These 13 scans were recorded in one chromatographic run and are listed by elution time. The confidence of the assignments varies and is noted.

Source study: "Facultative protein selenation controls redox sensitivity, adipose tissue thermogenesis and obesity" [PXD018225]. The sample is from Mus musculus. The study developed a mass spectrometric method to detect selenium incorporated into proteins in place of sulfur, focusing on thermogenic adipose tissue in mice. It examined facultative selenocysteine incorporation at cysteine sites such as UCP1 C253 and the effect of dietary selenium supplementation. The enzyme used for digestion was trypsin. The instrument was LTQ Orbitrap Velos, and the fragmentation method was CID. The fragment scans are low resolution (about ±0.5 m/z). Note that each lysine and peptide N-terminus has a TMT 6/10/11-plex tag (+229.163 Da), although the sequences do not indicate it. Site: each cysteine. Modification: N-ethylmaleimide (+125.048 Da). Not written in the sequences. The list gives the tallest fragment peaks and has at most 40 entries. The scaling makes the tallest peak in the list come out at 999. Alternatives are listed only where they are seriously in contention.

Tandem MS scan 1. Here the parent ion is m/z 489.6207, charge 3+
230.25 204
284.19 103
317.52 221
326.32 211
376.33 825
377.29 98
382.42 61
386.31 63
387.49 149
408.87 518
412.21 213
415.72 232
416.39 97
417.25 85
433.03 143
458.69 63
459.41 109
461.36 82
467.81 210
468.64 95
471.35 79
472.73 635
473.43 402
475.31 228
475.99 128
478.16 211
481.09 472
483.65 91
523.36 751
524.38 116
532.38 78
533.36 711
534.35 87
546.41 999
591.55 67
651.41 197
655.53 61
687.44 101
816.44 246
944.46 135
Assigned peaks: 376.33 [y1], 523.36 [y2], 651.41 [y3], 326.32 [y3++], 467.81 [y6++], 386.31 [b2], 533.36 [b3], 687.44 [b5], 816.44 [b6], 408.87 [b6++], 944.46 [b7], 472.73 [b7++], 546.41 [b8++], 458.69 [y6-H2O++], 532.38 [y7-H2O++], 483.65 [p-H2O+++], 377.29 [y1 iso1], 524.38 [y2 iso1], 534.35 [b3 iso1]
Candidate: GVFPGEQFK
Assignment confidence: 0.99
Next best: none
Calculated monoisotopic mass: 1465.8335 Da | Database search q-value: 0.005 | Order not fixed by the main ion series: G1-V2, P4-G5

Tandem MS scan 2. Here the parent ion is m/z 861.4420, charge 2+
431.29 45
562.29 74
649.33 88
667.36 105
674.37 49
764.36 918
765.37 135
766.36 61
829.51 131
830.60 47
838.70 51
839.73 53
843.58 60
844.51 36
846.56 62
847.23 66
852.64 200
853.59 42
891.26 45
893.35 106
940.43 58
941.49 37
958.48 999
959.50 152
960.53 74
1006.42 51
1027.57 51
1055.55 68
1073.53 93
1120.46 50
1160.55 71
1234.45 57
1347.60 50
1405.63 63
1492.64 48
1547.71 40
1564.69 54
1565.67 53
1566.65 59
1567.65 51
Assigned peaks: 829.51 [y7], 958.48 [y8], 1073.53 [y9], 1160.55 [y10], 1405.63 [y13], 431.29 [b3], 562.29 [b4], 649.33 [b5], 764.36 [b6], 893.35 [b7], 1006.42 [b8], 1120.46 [b9], 1234.45 [b10], 1347.60 [b11], 1547.71 [b13], 940.43 [y8-H2O], 1055.55 [y9-H2O], 852.64 [p-H2O++], 765.37 [b6 iso1], 830.60 [y7 iso1], 959.50 [y8 iso1]
Candidate: SGGMSN[+0.9840]ELNNIISR
Assignment confidence: 0.99
Next best: none
Calculated monoisotopic mass: 1720.8617 Da | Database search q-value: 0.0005 | Order not fixed by the main ion series: I12-S13

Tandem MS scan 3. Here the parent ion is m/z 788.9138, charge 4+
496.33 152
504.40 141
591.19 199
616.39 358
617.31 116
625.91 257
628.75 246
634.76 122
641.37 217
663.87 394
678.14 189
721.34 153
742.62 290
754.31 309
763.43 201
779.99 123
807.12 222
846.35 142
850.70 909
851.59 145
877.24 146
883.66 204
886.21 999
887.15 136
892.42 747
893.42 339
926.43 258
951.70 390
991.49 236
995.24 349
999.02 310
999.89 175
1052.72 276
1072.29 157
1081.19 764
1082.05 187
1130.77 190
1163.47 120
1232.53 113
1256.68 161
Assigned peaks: 504.40 [y2], 641.37 [y3], 678.14 [y7++], 742.62 [y8++], 807.12 [y9++], 850.70 [y10++], 886.21 [y11++], 591.19 [y11+++], 951.70 [y12++], 634.76 [y12+++], 995.24 [y13++], 663.87 [y13+++], 1052.72 [y14++], 1081.19 [y15++], 721.34 [y15+++], 1130.77 [y16++], 754.31 [y16+++], 846.35 [y18+++], 616.39 [b4], 763.43 [b5], 892.42 [b6], 991.49 [b7], 1163.47 [b9], 625.91 [b10++], 883.66 [b20+++], 926.43 [b21+++], 1232.53 [b10-H2O], 617.31 [b4 iso1], 893.42 [b6 iso1]
Candidate: ISADFEVGDSMASEEVKQEHQK selected as M+1
Assignment confidence: 0.99
Next best: none
Calculated monoisotopic mass: 3150.6112 Da | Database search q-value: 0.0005 | Order not fixed by the main ion series: I1-D4, V16-E19

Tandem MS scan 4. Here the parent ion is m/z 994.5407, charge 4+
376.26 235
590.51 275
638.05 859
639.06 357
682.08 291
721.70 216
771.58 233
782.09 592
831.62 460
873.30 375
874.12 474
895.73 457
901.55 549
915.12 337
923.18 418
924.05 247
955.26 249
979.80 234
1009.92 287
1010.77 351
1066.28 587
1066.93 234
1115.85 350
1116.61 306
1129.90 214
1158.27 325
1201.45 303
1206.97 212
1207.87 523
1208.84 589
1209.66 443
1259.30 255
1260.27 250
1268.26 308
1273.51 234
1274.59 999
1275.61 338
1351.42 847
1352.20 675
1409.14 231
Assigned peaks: 376.26 [y1], 590.51 [y3], 682.08 [y8++], 782.09 [y10++], 831.62 [y11++], 895.73 [y12++], 1009.92 [y13++], 1066.28 [y14++], 1115.85 [y15++], 1208.84 [y17++], 1259.30 [y18++], 1351.42 [y20++], 901.55 [y20+++], 1274.59 [b7], 638.05 [b7++], 923.18 [b13++], 979.80 [b14++], 1206.97 [b17++], 771.58 [b10-H2O++], 1275.61 [b7 iso1]
Candidate: KTFPT[+27.9949]VNPSTGEVICQVAEGNKEDVDK
Assignment confidence: 0.40
Next best: KT[+27.9949]FPTVNPSTGEVICQVAEGNKEDVDK (confidence 0.40); none of these (confidence 0.20)
The fragments leave the site open.

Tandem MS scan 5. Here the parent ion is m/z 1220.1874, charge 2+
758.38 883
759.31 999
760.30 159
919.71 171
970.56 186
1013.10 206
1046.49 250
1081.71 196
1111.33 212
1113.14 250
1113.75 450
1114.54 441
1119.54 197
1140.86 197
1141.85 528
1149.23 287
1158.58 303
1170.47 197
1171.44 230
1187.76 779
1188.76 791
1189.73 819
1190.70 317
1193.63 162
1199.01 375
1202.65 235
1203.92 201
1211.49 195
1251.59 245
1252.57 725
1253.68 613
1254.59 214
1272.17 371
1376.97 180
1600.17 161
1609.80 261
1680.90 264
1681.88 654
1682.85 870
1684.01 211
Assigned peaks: 758.38 [y5], 1251.59 [y10], 1013.10 [y15++], 1187.76 [b7], 1680.90 [b12], 1211.49 [p-NH3++]
Candidate: LASLSEKPPAIDWAYYR selected as M+1
Assignment confidence: 0.60
Next best: none of these (confidence 0.40)

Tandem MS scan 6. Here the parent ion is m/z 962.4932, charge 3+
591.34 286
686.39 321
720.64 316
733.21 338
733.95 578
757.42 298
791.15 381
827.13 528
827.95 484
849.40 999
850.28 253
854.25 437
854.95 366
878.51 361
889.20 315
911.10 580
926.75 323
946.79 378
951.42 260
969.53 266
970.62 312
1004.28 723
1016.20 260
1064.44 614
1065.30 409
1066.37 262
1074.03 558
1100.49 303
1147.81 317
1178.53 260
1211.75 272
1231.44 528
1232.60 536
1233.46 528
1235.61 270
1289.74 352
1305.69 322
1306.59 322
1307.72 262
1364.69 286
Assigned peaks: 591.34 [y3], 791.15 [y5], 878.51 [y6], 1064.44 [y8], 1016.20 [y16++], 757.42 [b4], 969.53 [b6], 1100.49 [b7], 1231.44 [b8], 733.21 [b10++], 911.10 [b13++], 946.79 [b14++], 1004.28 [b15++], 1147.81 [b18++], 1211.75 [b19++], 951.42 [b6-H2O], 854.25 [b12++ or b5], 1065.30 [y8 iso1]
Candidate: SVCIPDMMPHIQ[+0.9840]LADSAEQSK selected as M+1
Assignment confidence: 0.55
Next best: SVCIPDMMPHIQLADSAEQSK selected as M+2 (confidence 0.35)
A deamidated peptide is hard to tell from a heavier isotope of the unmodified one.

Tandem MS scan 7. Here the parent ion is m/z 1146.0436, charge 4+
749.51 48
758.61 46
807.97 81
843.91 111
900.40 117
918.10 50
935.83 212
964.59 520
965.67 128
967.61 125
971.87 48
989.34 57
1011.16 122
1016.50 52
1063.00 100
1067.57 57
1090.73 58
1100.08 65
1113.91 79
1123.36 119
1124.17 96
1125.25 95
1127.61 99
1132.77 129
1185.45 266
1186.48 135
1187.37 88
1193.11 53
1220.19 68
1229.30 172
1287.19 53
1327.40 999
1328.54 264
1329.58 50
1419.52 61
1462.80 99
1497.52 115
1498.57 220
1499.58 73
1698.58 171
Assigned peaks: 989.34 [y8], 1185.45 [y10], 1063.00 [y19++], 1287.19 [y35+++], 918.10 [b14++], 967.61 [b15++], 1229.30 [b20++], 1327.40 [b22++], 1419.52 [b24++], 1462.80 [b25++], 1698.58 [b29++], 1220.19 [b20-H2O++], 964.59 [y17++ or b6-H2O], 1186.48 [y10 iso1]
Candidate: VEYTPYEEGVHSVDVTYDGSPVPSSPFQVPVTEGCDPSR selected as M+1
Assignment confidence: 0.90
Next best: none
Calculated monoisotopic mass: 4579.1216 Da | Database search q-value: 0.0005 | Order not fixed by the main ion series: V1-T4, P5-D14, T16-S20, P21-V22, P23-S24, P26-V29, P30-V31, T32-R39

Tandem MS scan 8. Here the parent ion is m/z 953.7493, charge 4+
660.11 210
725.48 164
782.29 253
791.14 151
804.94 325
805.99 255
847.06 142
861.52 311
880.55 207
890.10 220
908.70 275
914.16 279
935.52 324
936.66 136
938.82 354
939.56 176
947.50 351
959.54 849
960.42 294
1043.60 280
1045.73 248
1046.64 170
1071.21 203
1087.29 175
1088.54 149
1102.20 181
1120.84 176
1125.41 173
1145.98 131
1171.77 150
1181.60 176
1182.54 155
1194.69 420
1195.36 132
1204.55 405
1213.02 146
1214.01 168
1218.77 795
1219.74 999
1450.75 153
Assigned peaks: 880.55 [y3], 1043.60 [y4], 1171.77 [y5], 660.11 [y6++], 725.48 [y7++], 1045.73 [y13++], 1102.20 [y14++], 908.70 [y16+++], 1088.54 [b7], 804.94 [b9++], 861.52 [b10++], 890.10 [b11++], 947.50 [b12++], 1125.41 [b15++], 1181.60 [b16++], 1145.98 [b22+++], 959.54 [y11++ or b6]
Candidate: SQGCNDEYKLGDPEELMFQYFKK selected as M+1
Assignment confidence: 0.99
Next best: none
Calculated monoisotopic mass: 3809.9456 Da | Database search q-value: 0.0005 | Order not fixed by the main ion series: S1-E7, Y8-K9, P13-E15, F21-K22

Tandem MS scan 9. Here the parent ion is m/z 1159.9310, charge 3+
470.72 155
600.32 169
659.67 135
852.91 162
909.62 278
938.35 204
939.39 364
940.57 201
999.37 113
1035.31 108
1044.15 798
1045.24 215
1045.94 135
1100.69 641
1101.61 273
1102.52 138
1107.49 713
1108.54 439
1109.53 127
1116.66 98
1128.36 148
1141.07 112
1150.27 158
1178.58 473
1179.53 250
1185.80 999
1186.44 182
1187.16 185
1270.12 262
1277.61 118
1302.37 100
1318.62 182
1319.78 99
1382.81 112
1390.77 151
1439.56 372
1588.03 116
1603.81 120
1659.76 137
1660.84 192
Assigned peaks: 600.32 [y5], 939.39 [y8], 470.72 [y8++], 1107.49 [y10], 1178.58 [y11], 1277.61 [y12], 1390.77 [y13], 1659.76 [y16], 1318.62 [b8], 659.67 [b8++], 852.91 [b11++], 909.62 [b12++], 1044.15 [b15++], 1100.69 [b16++], 1150.27 [b17++], 1185.80 [b18++], 1270.12 [b20++], 1382.81 [b22++], 1439.56 [b23++], 1588.03 [b26++], 1141.07 [b17-H2O++], 940.57 [y8 iso1], 1108.54 [y10 iso1], 1179.53 [y11 iso1], 1319.78 [b8 iso1]
Candidate: RETVFCLDEQELGPDLVAPAPELPAEQR selected as M+1
Assignment confidence: 0.90
Next best: none
Calculated monoisotopic mass: 3475.7496 Da | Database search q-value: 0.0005 | Order not fixed by the main ion series: R1-D8, E9-E11, G13-D15, P19-A20, P21-E22, P24-E26, Q27-R28

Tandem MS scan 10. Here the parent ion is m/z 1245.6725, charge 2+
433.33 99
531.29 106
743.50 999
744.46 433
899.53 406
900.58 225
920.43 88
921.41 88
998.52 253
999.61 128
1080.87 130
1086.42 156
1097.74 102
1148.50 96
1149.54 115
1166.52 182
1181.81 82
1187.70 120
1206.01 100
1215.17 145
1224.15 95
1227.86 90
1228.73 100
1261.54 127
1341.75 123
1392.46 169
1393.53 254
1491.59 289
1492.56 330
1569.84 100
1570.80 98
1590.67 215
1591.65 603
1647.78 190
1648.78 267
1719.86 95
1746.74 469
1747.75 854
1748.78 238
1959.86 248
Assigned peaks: 433.33 [y2], 743.50 [y5], 899.53 [y7], 998.52 [y8], 1097.74 [y9], 1228.73 [y10], 1341.75 [y11], 1569.84 [y12], 531.29 [b3], 920.43 [b6], 1148.50 [b7], 1261.54 [b8], 1392.46 [b9], 1491.59 [b10], 1590.67 [b11], 1647.78 [b12], 1746.74 [b13], 744.46 [y5 iso1], 900.58 [y7 iso1], 999.61 [y8 iso1], 1492.56 [b10 iso1], 1570.80 [y12 iso1]
Candidate: AETPEYCIMVVGVPNVGK selected as M+1
Assignment confidence: 0.99
Next best: none
Calculated monoisotopic mass: 2488.3111 Da | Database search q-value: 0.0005 | Order not fixed by the main ion series: A1-T3, P4-Y6, P14-V16, G17-K18

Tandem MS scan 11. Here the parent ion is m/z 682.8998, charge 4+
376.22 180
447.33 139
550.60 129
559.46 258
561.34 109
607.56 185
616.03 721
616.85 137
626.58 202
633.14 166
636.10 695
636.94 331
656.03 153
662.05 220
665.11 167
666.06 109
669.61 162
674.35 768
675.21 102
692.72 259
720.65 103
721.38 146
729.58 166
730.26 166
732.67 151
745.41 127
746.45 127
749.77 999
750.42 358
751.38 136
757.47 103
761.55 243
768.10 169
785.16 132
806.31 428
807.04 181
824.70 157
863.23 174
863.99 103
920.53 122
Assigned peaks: 376.22 [y1], 626.58 [y3], 636.10 [y9++], 692.72 [y10++], 749.77 [y11++], 806.31 [y12++], 863.23 [y13++], 561.34 [b3], 674.35 [b4], 745.41 [b5], 616.03 [b10++], 729.58 [b12++], 675.21 [b4 iso1]
Candidate: APYIASGNNLNIPVFSTLIHK selected as M+1
Assignment confidence: 0.98
Next best: none
Calculated monoisotopic mass: 2726.5525 Da | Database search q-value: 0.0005 | Order not fixed by the main ion series: A1-Y3, S6-N8, P13-L18, I19-H20

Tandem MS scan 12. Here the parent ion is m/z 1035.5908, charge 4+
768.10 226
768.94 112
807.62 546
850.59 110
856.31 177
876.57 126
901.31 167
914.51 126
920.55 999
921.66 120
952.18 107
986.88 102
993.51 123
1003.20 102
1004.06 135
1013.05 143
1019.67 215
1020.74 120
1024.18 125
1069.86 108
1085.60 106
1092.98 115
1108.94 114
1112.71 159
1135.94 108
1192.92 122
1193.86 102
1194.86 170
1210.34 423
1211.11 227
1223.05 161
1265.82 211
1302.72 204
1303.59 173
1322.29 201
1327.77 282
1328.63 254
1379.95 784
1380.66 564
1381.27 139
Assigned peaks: 768.10 [y9++], 1210.34 [y15++], 807.62 [y15+++], 1379.95 [y18++], 920.55 [y18+++], 1085.60 [b9-H2O], 1265.82 [y28+++ or y16-H2O++]
Candidate: LESLSAATTFEPLEPVKDTDIQGFLKNEK selected as M+2
Assignment confidence: 0.85
Next best: none of these (confidence 0.15)
Calculated monoisotopic mass: 4136.3068 Da | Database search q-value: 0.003 | Order not fixed by the main ion series: L1-E11, P12-E14, P15-D20, I21-K29

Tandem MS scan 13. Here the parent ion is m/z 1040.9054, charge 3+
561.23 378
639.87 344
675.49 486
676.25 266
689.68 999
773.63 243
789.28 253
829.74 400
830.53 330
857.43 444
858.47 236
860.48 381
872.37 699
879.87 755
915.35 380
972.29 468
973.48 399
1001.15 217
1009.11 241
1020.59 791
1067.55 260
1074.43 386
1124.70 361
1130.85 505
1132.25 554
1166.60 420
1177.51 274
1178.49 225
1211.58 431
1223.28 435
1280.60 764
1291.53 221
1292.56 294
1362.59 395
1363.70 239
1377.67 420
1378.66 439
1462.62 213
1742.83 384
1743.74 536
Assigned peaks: 561.23 [y5], 789.28 [y7], 860.48 [y8], 1177.51 [y11], 1292.56 [y12], 1462.62 [y14], 1743.74 [y17], 872.37 [y17++], 857.43 [b6], 1067.55 [b8], 1124.70 [b9], 639.87 [b11++], 1377.67 [b12], 689.68 [b12++], 773.63 [b14++], 829.74 [b15++], 879.87 [b16++], 915.35 [b17++], 972.29 [b18++], 1001.15 [b19++], 1074.43 [b20++], 1130.85 [b21++], 1166.60 [b22++], 1223.28 [b23++], 1280.60 [b24++], 858.47 [b6 iso1], 1178.49 [y11 iso1], 1378.66 [b12 iso1]
Candidate: DRGEAVPLGPGVPALVAN[+0.9840]GFLALDASNNR
Assignment confidence: 0.90
Next best: none
Calculated monoisotopic mass: 3119.6567 Da | Order not fixed by the main ion series: D1-V6, P7-L8, P10-G11, P13-A14, A25-R29